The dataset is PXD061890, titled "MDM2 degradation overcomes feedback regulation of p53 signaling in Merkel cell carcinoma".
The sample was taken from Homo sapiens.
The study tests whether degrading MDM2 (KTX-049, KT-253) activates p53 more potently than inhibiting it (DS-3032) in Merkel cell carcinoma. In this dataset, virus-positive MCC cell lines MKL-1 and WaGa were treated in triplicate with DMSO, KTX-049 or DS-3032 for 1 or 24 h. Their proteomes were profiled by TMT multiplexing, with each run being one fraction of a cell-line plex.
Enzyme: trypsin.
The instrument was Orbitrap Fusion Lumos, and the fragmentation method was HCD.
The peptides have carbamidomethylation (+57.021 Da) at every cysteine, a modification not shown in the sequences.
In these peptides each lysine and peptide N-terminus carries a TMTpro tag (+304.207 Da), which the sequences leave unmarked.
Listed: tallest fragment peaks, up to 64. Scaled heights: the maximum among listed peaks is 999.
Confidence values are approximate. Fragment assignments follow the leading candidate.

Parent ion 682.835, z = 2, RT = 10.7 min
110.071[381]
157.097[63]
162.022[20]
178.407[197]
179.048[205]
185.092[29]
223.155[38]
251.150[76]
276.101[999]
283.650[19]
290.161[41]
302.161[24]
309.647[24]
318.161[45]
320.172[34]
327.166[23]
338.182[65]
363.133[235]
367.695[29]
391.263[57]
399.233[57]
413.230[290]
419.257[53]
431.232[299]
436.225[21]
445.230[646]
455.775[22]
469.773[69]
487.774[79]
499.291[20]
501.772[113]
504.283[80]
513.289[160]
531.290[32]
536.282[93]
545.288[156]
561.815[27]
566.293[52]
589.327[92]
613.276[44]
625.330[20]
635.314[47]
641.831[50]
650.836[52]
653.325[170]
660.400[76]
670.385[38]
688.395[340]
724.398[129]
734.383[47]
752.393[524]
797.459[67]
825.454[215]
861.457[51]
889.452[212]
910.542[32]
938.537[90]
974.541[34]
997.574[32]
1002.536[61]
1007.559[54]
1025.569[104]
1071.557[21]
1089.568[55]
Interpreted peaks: 179.048: y1 | 276.101: y2 | 363.133: y3 | 613.276: y5 | 419.257: b1 | 566.293: b2 | 653.325: b3 | 752.393: b4 | 889.452: b5 | 445.230: b5++ | 1002.536: b6 | 501.772: b6++ | 1089.568: b7 | 545.288: b7++ | 589.327: b3-CH4SO | 635.314: b3-H2O | 688.395: b4-CH4SO | 734.383: b4-H2O | 825.454: b5-CH4SO | 436.225: b5-H2O++ | 938.537: b6-CH4SO | 1025.569: b7-CH4SO | 1071.557: b7-H2O | 536.282: b7-H2O++ | 391.263: a1 | 625.330: a3 | 724.398: a4 | 861.457: a5 | 974.541: a6 | 650.836: precursor-CH4SO++ | 157.097: int SP-CO | 185.092: int SP | 223.155: int HL-CO | 251.150: int HL | 320.172: int HLS-H2O | 338.182: int HLS | 110.071: imm H
Peptide candidates:
1. NM[+15.9949]SVHLSPC (confidence 0.99)
PTMs: oxidation on M2
Molecular formula: C50[13C]7H94N14[15N]2O18S2
Calculated monoisotopic mass: 1363.6549 Da
Share of listed intensity explained: 75%
Protein match: Small ribosomal subunit protein uS17 (RPS11, P62280)
Taxon: Homo sapiens
Observed mass: 1363.655 Da
Peptide ends: one end was not made by the enzyme